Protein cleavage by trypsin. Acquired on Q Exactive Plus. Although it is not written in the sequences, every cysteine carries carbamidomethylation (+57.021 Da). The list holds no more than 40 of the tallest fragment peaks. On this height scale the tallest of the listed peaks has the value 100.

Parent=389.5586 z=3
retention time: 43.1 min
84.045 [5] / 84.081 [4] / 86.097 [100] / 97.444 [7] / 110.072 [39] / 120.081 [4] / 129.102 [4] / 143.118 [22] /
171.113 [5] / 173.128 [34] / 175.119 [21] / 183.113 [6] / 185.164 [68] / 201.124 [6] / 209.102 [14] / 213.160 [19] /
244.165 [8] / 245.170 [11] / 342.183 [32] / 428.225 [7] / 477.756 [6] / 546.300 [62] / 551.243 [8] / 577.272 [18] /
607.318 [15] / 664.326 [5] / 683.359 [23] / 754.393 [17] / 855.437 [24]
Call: VLVTAHGNSLR, probability 99%
PTMs: none; Monoisotopic mass: 1165.6568 Da; Error: -2.4 ppm; Share of listed intensity explained: 80%; Backbone bonds with an ion: 6 of 10; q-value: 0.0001; Precursor neutral mass: 1165.654 Da; Order taken from the database: V1-L2, G7-L10
Peak annotations: {"imm L/I": 86.097, "a2": 185.164, "y5": 546.300, "imm H": 110.072, "int. VT-28": 173.128, "y6(2+)": 342.183, "y8": 855.437, "y6": 683.359, "y1": 175.119, "b2": 213.160, "y7": 754.393, "int. AH": 209.102, "y8(2+)": 428.225, "int. VT": 201.124, "int. VT-18": 183.113, "y9(2+)": 477.756}